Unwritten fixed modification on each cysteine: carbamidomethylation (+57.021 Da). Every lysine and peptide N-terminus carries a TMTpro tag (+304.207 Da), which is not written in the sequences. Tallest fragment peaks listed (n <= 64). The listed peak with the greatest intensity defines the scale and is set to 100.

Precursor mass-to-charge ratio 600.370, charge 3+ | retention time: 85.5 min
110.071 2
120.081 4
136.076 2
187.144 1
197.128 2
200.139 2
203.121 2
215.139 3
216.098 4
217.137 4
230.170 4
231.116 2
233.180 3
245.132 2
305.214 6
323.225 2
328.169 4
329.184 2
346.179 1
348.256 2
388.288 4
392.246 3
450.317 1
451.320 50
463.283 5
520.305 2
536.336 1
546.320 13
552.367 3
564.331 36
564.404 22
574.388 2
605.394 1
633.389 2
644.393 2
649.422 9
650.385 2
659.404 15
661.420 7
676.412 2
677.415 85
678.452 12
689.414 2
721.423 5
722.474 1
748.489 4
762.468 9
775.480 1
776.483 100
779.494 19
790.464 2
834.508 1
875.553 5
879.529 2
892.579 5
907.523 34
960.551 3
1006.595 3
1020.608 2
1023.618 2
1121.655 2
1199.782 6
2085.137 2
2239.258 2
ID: SATIVMLTNLK
Conf.: almost certain
Lower-ranked matches: n/a
Chemical formula: C68[13C]14H145N15[15N]4O22S | Share of listed intensity explained: 88% | Backbone bonds with an ion: 10 of 10 | Protein match: Receptor-type tyrosine-protein phosphatase epsilon (Ptpre, B2GV87) | Protein's organism: Rattus norvegicus | Measured neutral mass: 1798.088 Da | Order not fixed by the main ion series: none
Fragment matches:
110.071 2 none
120.081 4 none
136.076 2 none
187.144 1 int TI-CO
197.128 2 int TI-H2O
200.139 2 none
203.121 2 int VM-CO
215.139 3 int TI
216.098 4 int TN
217.137 4 int ML-CO
230.170 4 none
231.116 2 int VM
233.180 3 none
245.132 2 int ML
305.214 6 tag ion
323.225 2 none
328.169 4 int MLT-H2O
329.184 2 int LTN
346.179 1 int MLT
348.256 2 none
388.288 4 none
392.246 3 b1+
450.317 1 none
451.320 50 y1+
463.283 5 b2+
520.305 2 none
536.336 1 a3+
546.320 13 b3-H2O+
552.367 3 none
564.331 36 b3+
564.404 22 y2+
574.388 2 none
605.394 1 none
633.389 2 none
644.393 2 none
649.422 9 a4+
650.385 2 none
659.404 15 b4-H2O+
661.420 7 y3-NH3+
676.412 2 none
677.415 85 b4+
678.452 12 y3+
689.414 2 none
721.423 5 none
722.474 1 none
748.489 4 a5+
762.468 9 y4-NH3+
775.480 1 none
776.483 100 b5+
779.494 19 y4+
790.464 2 none
834.508 1 none
875.553 5 y5-NH3+
879.529 2 a6+
892.579 5 y5+
907.523 34 b6+
960.551 3 none
1006.595 3 y6-NH3+
1020.608 2 b7+
1023.618 2 y6+
1121.655 2 b8+
1199.782 6 none
2085.137 2 none
2239.258 2 none

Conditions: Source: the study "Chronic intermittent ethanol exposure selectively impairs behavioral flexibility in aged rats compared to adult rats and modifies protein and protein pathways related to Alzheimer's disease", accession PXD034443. The sample was taken from Rattus norvegicus. Conditions of this sample: material: hippocampus; time: aged (70 weeks old at start); tmt mix: ethanol gavage and water gavage rats; fraction: 23. The proteins had been digested by trypsin. The experiment used Q Exactive HF as its mass spectrometer.